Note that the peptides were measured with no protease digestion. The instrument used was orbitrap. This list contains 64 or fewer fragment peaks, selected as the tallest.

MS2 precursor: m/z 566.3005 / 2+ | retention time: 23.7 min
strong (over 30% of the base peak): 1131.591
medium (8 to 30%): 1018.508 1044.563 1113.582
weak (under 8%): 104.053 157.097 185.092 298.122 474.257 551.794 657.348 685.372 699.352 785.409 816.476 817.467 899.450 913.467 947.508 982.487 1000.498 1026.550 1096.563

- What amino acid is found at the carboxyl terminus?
  Leucine or isoleucine (L/I).

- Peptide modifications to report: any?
  None.

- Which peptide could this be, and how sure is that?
  SPMGRKQGGTL
Assignment confidence: high
Not ruled out: none close

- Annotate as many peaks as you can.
  104.05 (imm M), 157.10 (a(2)), 185.09 (b(2)), 298.12 (b(3)-H2O), 474.26 (y(9)^2), 657.35 (b(6)), 785.41 (b(7)), 816.48 (y(8)), 899.45 (b(9)), 947.51 (y(9)), 982.49 (b(10)-H2O), 1000.50 (b(10)), 1026.55 (y(10)-H2O), 1044.56 (y(10)), 1131.59 (parent)

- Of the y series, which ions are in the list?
  y8, y9 and y10.

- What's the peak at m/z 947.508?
  m/z 947.508 represents y(9), namely the last 9 residues (MGRKQGGTL), charge 1+.

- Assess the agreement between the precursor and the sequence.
  Calculated m/z: 566.3006; error: -0.2 ppm.